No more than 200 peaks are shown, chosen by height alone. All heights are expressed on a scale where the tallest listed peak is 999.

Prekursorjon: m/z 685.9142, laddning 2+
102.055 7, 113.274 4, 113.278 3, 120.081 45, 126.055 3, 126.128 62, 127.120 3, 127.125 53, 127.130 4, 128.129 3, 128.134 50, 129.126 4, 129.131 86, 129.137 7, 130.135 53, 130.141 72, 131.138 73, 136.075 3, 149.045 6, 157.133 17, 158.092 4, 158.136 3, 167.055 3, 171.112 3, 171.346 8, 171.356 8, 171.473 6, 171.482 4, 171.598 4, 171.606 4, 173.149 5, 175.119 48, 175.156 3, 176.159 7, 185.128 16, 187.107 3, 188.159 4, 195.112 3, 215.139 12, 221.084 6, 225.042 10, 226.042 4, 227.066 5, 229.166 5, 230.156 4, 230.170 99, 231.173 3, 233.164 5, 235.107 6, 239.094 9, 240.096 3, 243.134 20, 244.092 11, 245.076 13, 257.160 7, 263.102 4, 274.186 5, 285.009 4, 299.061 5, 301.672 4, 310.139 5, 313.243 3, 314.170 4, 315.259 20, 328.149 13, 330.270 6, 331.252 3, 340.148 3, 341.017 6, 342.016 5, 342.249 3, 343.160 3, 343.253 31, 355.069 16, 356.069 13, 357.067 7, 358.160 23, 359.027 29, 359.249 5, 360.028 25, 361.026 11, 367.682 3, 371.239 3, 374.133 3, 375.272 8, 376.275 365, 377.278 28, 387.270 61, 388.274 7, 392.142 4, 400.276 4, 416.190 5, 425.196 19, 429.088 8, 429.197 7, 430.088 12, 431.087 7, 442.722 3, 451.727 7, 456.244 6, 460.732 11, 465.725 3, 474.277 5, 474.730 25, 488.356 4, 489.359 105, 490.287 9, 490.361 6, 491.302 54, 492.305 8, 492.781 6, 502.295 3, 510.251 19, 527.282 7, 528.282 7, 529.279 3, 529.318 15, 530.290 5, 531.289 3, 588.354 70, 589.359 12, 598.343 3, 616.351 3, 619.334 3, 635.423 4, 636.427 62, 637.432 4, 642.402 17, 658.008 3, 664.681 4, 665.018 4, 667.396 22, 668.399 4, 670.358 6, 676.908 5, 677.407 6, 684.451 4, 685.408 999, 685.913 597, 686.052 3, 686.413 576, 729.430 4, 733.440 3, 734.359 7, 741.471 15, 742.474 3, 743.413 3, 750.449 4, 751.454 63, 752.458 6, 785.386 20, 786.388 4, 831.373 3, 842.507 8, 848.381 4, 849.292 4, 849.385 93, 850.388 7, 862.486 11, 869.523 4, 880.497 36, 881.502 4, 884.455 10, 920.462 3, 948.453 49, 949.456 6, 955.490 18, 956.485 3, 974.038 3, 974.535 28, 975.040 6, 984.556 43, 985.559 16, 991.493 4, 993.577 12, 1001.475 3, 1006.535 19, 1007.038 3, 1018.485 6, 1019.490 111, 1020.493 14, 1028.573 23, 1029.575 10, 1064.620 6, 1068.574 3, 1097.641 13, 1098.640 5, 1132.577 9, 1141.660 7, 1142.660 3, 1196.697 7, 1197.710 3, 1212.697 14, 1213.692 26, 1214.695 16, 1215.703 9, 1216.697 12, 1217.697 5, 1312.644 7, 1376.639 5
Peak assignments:
* 102.055 = imm. E
* 126.128 = tag reporter
* 127.120 = tag reporter
* 127.125 = tag reporter
* 127.130 = tag reporter
* 128.129 = tag reporter
* 128.134 = tag reporter
* 129.126 = tag reporter
* 129.131 = tag reporter
* 129.137 = tag reporter
* 130.135 = tag reporter
* 130.141 = tag reporter
* 131.138 = tag reporter
* 158.092 = y1-NH3
* 175.119 = y1
* 230.170 = tag ion
* 231.173 = tag ion 13C
* 257.160 = y2-NH3
* 274.186 = y2
* 315.259 = a1
* 343.253 = b1
* 387.270 = y3
* 388.274 = y3 13C
* 400.276 = b2
* 502.295 = y4
* 529.318 = b3
* 642.402 = b4
* 676.908 = precursor-H2O++
* 677.407 = precursor-H2O++ 13C
* 685.913 = precursor++
* 686.413 = precursor++ 13C
* 729.430 = y6
* 741.471 = b5
* 742.474 = b5 13C
* 842.507 = y7
* 869.523 = b6
* 984.556 = b7
* 985.559 = b7 13C
* 1028.573 = y9
* 1029.575 = y9 13C
* 1097.641 = b8
* 1098.640 = b8 13C
* 1196.697 = b9
* 1197.710 = b9 13C
Match: (tmt)-IGELVQDLVR, 0.90
Monoisotopic mass: 1369.8132 Da
Mass error: +0.5 ppm
Intensity explained: 40%
Protein's organism: Oceanidesulfovibrio marinus
Measured neutral mass: 1369.814 Da
Order taken from the database: none

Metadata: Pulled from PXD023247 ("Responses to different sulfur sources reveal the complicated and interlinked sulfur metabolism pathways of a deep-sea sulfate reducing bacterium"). organism=Oceanidesulfovibrio marinus. Recorded for this sample: run type: fraction series; strain: CS1; material: cells. Peptides were generated by digestion with trypsin. MS2 spectra: HCD, acquired on Q Exactive Plus.